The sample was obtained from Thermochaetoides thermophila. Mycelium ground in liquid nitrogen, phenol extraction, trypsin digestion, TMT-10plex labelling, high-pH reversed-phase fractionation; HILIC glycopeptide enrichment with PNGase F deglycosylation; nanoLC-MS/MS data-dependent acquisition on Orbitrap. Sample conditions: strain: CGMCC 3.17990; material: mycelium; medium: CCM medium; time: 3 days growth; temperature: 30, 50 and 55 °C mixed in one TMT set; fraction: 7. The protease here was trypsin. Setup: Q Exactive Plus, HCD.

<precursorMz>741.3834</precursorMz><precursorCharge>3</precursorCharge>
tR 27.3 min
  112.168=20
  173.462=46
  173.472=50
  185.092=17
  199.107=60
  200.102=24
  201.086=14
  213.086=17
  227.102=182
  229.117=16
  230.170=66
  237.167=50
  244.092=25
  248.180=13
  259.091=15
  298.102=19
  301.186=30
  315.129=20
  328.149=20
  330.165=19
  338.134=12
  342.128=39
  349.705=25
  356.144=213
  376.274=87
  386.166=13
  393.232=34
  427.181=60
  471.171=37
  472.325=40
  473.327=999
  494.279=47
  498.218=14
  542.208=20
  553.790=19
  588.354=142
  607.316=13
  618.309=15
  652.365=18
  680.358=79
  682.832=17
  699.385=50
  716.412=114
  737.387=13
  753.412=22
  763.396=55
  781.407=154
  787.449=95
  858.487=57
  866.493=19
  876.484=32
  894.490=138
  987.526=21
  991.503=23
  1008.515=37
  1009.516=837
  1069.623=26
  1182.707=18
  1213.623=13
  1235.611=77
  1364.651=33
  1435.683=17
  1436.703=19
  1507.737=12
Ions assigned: y1+ +K[+229.1629] = 376.274, y2+ +P = 473.327, y2++ = 237.167, y3+ +D = 588.354, y4+ +Q = 716.412, y5+ +A = 787.449, y6+ +A = 858.487, y7+ +E = 987.526, y9+ +PE = 1213.623, y9++ = 607.316, b1+ +[+229.1629]-Y = 393.232, b2+ +T = 494.279, b3+ +W = 680.358, b4+ +T = 781.407, b5+ +L = 894.490, b6+ +D = 1009.516, b8+ +PE = 1235.611, b9+ +E = 1364.651, b10+ +A = 1435.683, y4-NH3+ = 699.385, y4-H2O++ = 349.705, b4-H2O+ = 763.396, b5-H2O+ = 876.484, b6-H2O+ = 991.503, a3+ = 652.365, a4+ = 753.412, a5+ = 866.493, int. DP-CO = 185.092, int. PE-CO = 199.107, int. AQ = 200.102, int. EA = 201.086, int. DP = 213.086, int. PE = 227.102, int. LD = 229.117, int. QD = 244.092, int. EE = 259.091, int. AQD = 315.129, int. TLD = 330.165, int. PEE-H2O = 338.134, int. DPE = 342.128, int. PEE = 356.144, int. AAQD = 386.166, int. PEEA = 427.181, int. DPEE = 471.171, int. PEEAA = 498.218, tag ion = 230.170
Assignment: [+229.1629]-YTWTLDPEEAAQDPK[+229.1629] (99%)
Chemical formula: C95[13C]8H154N20[15N]2O32; Theoretical neutral mass: 2221.1309 Da; Mass error: -1.1 ppm; Cleavages seen: 13 of 14; Source protein: Succinyl-CoA:3-ketoacid-coenzyme A transferase (CTHT_0017510, G0S2K1); Species: Chaetomium thermophilum